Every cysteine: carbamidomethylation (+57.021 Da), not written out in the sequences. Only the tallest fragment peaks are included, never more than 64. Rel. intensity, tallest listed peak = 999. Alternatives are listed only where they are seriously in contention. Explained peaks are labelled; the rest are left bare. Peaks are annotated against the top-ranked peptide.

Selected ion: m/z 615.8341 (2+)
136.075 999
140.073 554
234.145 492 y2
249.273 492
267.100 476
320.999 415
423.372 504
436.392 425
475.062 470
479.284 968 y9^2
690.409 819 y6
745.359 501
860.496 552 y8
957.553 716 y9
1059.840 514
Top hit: ASDPAVLETLSK - 90%
PTMs: none
Molecular formula: C53H91N13O20
Precursor error: +2.7 ppm
Matched intensity: 40%
Cleavages seen: 4 of 11
Species: Physcomitrium patens
Stretches of unproven order: A1-D3, A5-V6, L7-L10, S11-K12

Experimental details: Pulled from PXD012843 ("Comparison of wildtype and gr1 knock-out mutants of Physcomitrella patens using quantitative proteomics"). Species sampled: Physcomitrium patens. Recorded for this sample: material: protonema; treatment: high light; time: 1 h; mixed genotypes: wild type background (plastid roGFP2 sensor line) and gr1 knockout. Protein cleavage by trypsin. The fragmentation method was HCD, and the measurements were made on Q Exactive.